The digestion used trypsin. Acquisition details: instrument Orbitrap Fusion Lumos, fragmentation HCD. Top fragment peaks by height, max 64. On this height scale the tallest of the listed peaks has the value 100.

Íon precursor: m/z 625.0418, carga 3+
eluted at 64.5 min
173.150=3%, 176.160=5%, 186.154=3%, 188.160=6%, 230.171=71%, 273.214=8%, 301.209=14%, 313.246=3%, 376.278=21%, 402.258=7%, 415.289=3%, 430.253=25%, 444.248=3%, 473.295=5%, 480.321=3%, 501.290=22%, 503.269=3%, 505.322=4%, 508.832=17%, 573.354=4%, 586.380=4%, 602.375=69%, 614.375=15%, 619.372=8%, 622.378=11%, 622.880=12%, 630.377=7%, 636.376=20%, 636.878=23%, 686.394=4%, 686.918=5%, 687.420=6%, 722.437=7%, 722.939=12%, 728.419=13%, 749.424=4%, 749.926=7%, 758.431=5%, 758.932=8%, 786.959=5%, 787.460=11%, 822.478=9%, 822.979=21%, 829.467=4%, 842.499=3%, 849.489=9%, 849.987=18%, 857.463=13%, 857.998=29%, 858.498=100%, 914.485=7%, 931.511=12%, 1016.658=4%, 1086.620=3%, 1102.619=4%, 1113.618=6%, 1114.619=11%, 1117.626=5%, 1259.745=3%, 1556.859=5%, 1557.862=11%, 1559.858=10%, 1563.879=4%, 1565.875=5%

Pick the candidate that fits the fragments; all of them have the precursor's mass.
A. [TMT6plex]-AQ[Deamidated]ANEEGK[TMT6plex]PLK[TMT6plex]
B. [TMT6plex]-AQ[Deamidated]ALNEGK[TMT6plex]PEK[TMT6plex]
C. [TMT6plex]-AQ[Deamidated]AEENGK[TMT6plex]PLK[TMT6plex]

B, i.e. [TMT6plex]-AQ[Deamidated]ALNEGK[TMT6plex]PEK[TMT6plex].

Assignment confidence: very high, 99%
Peak labels: 230.171: tag ion, 273.214: a1, 301.209: b1, 376.278: y1, 402.258: a2, 430.253: b2, 473.295: a3, 480.321: y4²⁺, 501.290: b3, 505.322: y2, 508.832: y5²⁺, 573.354: y6²⁺, 586.380: a4, 602.375: y3, 614.375: b4, 619.372: p-NH3³⁺, 630.377: y7²⁺, 636.376: b8²⁺, 636.878: b8²⁺ 13C, 686.918: y8²⁺, 687.420: y8²⁺ 13C, 722.437: y9²⁺, 722.939: y9²⁺ 13C, 728.419: b5, 749.424: b10²⁺, 786.959: y10²⁺, 829.467: a6, 857.463: b6, 914.485: b7, 1016.658: y5, 1259.745: y7